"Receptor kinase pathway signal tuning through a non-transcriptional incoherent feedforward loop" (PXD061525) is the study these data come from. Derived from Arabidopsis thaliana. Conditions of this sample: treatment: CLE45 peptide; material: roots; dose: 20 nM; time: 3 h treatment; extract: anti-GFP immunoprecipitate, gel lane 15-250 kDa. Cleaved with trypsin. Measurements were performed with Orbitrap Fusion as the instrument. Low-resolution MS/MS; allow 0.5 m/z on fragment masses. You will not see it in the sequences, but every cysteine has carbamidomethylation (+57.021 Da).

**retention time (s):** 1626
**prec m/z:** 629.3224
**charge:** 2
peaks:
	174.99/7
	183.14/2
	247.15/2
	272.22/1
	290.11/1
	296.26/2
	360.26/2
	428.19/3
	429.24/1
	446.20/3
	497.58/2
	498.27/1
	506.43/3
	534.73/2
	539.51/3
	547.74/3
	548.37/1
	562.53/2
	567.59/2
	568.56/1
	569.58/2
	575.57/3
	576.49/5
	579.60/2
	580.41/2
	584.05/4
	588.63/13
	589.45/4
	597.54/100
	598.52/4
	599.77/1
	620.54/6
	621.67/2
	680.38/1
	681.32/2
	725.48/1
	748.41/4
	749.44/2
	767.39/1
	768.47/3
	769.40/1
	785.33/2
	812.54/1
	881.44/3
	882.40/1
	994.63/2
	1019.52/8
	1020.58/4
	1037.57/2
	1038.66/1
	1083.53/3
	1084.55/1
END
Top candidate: VM[Oxidation]ILSHDRDR
Confidence: 99%
Chemical formula: C51H88N18O17S
Calculated mass: 1256.6296 Da
Bonds covered: 3 of 9
Order not fixed by the main ion series: V1-M2, I3-D7, R8-D9
Explained peaks: 174.99 is y1, 881.44 is y7-NH3, 428.19 is y3-H2O, 506.43 is y8++, 1083.53 is b9, 446.20 is y3, 1084.55 is b9 isotope, 882.40 is y7-NH3 isotope